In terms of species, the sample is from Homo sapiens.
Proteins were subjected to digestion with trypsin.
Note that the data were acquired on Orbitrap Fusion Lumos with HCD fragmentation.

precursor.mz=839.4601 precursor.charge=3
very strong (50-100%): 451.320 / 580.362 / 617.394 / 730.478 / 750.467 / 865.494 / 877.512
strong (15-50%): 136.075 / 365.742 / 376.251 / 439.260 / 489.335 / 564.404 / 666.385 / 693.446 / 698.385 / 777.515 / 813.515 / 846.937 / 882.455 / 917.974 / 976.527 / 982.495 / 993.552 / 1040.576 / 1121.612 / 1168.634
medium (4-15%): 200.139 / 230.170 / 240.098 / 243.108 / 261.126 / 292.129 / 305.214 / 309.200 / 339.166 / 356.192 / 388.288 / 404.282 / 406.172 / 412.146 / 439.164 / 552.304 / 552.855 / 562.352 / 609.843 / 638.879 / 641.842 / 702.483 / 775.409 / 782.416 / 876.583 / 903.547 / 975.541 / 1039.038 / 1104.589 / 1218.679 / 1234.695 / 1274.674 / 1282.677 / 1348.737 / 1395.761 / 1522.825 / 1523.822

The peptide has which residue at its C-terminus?
Residue: lysine (K).

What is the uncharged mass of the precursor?
It comes to 2515.358 Da, via (m/z − 1.00728) × 3.

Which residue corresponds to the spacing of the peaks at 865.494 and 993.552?
Gap 128.058: glutamine (Q), residue mass 128.059.

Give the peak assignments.
136.075	immonium Y
243.108	internal-QN
261.126	internal-IM[Oxidation]
292.129	internal-YQ
305.214	whole tag
356.192	internal-QNL
376.251	b1+
406.172	internal-YQN
439.164	internal-M[Oxidation]YQ
451.320	y1+
489.335	b2+
552.304	y7-H2O++
562.352	y2-H2O+
580.362	y2+
617.394	b3+
693.446	y3+
702.483	a4+
730.478	b4+
750.467	y4+
813.515	b5-CH4SO+
865.494	y5+
877.512	b5+
975.541	y6-H2O+
976.527	y6-NH3+
993.552	y6+
1040.576	b6+
1104.589	y7-NH3+
1121.612	y7+
1168.634	b7+
1218.679	b8-CH4SO+
1234.695	y8+
1282.677	b8+
1348.737	y9+
1395.761	b9+
1523.822	b10+

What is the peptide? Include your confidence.
[TMTpro]-AIQIM[Oxidation]YQNLQQDGLEK[TMTpro]
Certainty: 99%

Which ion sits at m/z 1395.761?
At m/z 1395.761 the ion is b9+, which denotes the first 9 residues (AIQIMYQNL), charge 1+.

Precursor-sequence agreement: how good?
Compared with the calculated m/z (839.4607), the error amounts to -0.7 ppm.